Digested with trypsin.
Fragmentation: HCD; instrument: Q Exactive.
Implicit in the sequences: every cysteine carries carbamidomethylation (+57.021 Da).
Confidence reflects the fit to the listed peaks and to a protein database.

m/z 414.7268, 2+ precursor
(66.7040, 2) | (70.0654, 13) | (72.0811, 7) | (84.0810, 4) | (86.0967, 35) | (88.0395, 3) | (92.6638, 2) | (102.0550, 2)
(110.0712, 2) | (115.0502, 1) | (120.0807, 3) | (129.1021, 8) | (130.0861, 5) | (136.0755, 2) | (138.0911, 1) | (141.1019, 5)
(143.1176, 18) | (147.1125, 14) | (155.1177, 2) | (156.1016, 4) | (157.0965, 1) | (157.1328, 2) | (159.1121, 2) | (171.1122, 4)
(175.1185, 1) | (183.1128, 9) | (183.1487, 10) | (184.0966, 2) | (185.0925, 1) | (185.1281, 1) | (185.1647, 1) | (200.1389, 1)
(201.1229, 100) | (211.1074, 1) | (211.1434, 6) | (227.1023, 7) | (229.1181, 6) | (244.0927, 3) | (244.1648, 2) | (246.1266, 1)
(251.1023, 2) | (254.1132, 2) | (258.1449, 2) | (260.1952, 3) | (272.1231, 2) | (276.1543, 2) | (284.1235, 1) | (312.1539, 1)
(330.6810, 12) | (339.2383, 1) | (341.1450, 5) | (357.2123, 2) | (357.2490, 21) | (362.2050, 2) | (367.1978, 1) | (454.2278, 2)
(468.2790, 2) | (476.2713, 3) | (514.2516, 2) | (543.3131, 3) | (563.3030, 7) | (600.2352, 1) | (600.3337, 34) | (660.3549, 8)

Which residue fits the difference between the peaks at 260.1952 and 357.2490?
Measured gap 97.0538 versus residue mass 97.0528: a match to proline (P).

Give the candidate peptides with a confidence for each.
- DLGGEPIK (99%)

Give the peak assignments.
147.1125 (y_1 +K), 260.1952 (y_2 +I), 357.2490 (y_3 +P), 543.3131 (y_5 +GE), 600.3337 (y_6 +G), 357.2123 (y_7^2+ +L), 229.1181 (b_2 +DL), 129.1021 (y_1-H2O), 130.0861 (y_1-NH3), 339.2383 (y_3-H2O), 468.2790 (y_4-H2O), 211.1074 (b_2-H2O), 88.0395 (a_1), 201.1229 (a_2), 258.1449 (a_3), 115.0502 (internal-GG), 143.1176 (internal-LG-CO), 171.1122 (internal-LG), 183.1487 (internal-PI-CO), 211.1434 (internal-PI), 227.1023 (internal-EP), 244.0927 (internal-GGE), 284.1235 (internal-GEP), 341.1450 (internal-GGEP), 70.0654 (immonium P), 84.0810 (immonium K-NH3), 86.0967 (immonium L/I), 102.0550 (immonium E)